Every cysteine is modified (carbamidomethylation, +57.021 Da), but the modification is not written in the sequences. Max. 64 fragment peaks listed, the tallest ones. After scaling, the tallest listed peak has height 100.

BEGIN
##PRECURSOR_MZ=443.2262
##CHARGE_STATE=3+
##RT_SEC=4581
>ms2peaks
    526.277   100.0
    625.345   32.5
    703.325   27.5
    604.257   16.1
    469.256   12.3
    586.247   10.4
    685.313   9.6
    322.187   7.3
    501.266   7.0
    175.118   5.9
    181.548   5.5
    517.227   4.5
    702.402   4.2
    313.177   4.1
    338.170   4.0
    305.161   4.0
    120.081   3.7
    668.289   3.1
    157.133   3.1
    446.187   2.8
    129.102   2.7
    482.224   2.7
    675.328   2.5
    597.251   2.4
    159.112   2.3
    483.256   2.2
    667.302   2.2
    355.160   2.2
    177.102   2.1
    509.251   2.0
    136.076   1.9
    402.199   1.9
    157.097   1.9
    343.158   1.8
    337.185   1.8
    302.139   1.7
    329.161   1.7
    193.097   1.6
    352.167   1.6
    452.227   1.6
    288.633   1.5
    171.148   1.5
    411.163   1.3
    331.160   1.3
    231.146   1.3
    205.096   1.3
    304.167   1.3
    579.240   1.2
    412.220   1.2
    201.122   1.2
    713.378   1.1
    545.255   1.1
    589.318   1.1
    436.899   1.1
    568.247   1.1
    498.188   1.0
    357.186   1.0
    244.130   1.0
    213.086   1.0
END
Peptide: SDKDASVVGFFR 99%
PTMs: none | Chemical formula: C59H90N16O19 | Calculated monoisotopic mass: 1326.6568 Da | Precursor mass error: -0.0 ppm | Intensity explained: 80% | Cleavages seen: 9 of 11 | Protein: Protein disulfide-isomerase A3 (Pdia3, P27773) | Residues: 150-161 | Species: Mus musculus | Neutral mass: 1326.657 Da | Termini: one end was not made by the enzyme
Peaks accounted for: Imm-F (120.081); int(VG-CO) (129.102); int(VG) (157.097); y1+ (175.118); int(GF-CO) (177.102); int(GF) (205.096); int(DK) (244.130); int(VGF) (304.167); y2-NH3+ (305.161); y5++ (313.177); y2+ (322.187); b3+ (331.160); b7-H2O++ (343.158); b7++ (352.167); int(KDAS) (402.199); b4+ (446.187); y3-NH3+ (452.227); y3+ (469.256); y4-NH3+ (509.251); b5+ (517.227); y4+ (526.277); b6-H2O+ (586.247); b6+ (604.257); y5+ (625.345); a7+ (675.328); b7-H2O+ (685.313); b7+ (703.325)

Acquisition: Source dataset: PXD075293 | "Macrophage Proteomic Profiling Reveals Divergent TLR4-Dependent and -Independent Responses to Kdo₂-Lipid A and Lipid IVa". Source species: Mus musculus. Conditions of this sample: strain: immortalized bone-marrow-derived macrophages (iBMDM); material: cells; genotype: AOAH knockout; treatment: Pam3CSK4 priming then transfected Kdo2-lipid A (double stimulation); time: 6 h priming then 24 h transfection. Cleavage enzyme: trypsin. Instrument used: LTQ Orbitrap Elite. Fragmentation used: HCD.